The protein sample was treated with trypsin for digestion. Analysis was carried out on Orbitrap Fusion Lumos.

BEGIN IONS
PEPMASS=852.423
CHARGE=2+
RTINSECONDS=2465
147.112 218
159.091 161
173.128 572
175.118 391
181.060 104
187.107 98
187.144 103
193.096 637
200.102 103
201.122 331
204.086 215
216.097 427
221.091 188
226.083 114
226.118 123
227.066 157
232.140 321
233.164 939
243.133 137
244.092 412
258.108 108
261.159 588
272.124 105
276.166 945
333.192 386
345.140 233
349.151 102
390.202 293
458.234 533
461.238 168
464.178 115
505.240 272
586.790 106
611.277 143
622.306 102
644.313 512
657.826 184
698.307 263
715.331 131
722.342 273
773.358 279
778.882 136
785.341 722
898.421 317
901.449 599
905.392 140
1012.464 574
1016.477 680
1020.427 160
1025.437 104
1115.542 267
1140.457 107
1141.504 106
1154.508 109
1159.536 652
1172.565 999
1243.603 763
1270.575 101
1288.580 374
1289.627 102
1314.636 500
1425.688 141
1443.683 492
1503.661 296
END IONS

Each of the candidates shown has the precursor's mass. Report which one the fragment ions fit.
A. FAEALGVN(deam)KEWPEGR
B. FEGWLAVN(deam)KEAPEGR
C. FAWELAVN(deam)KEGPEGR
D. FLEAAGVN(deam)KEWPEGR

D, which is FLEAAGVN(deam)KEWPEGR.

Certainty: confident
Interpreted peaks:
- Imm-W, 159.091
- y1+, 175.118
- internal AAG, 200.102
- y2+, 232.140
- a2+, 233.164
- internal LE, 243.133
- b2+, 261.159
- internal EAA, 272.124
- b3+, 390.202
- y4+, 458.234
- b4+, 461.238
- y10++, 586.790
- y11++, 622.306
- y5+, 644.313
- y12++, 657.826
- y13++, 722.342
- y6+, 773.358
- y14++, 778.882
- y7+, 901.449
- y8+, 1016.477
- y9+, 1115.542
- y10+, 1172.565
- y11+, 1243.603
- y12+, 1314.636
- y13+, 1443.683